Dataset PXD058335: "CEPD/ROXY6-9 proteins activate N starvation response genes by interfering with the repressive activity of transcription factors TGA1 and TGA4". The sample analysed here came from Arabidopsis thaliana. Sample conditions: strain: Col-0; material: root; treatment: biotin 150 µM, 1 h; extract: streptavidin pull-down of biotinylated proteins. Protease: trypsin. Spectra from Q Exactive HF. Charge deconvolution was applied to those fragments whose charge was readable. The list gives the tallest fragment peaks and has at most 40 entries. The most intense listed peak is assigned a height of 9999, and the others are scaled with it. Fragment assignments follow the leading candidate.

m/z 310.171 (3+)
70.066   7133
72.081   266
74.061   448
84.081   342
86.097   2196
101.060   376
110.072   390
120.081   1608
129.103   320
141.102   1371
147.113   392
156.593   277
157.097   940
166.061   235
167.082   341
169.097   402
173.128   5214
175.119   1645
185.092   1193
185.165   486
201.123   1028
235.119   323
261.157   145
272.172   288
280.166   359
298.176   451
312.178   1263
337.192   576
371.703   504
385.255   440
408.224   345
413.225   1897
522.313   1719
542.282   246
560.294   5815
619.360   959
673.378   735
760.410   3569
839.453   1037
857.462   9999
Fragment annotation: 175.12 y_1 +R; 312.18 y_2 +H; 156.59 y_2++; 413.23 y_3 +T; 560.29 y_4 +F; 673.38 y_5 +I; 337.19 y_5++; 760.41 y_6 +S; 857.46 y_7 +P; 169.10 b_2 +AP; 542.28 y_4-H2O; 371.70 y_6-H2O++; 839.45 y_7-H2O; 141.10 a_2; 157.10 internal PS-CO; 167.08 internal PS-H2O; 173.13 internal SI-CO; 185.09 internal PS; 201.12 internal SI; 280.17 internal PSI-H2O; 298.18 internal PSI; 70.07 immonium P; 74.06 immonium T; 86.10 immonium L/I; 110.07 immonium H; 120.08 immonium F
Matches:
1. APSIFTHR	0.99
Modifications: none | Protein match: Small ribosomal subunit protein eS1z (RPS3AA, Q9CAV0) | Protein positions: 34-41 | Organism: Arabidopsis thaliana | Residues whose order the peaks leave open: none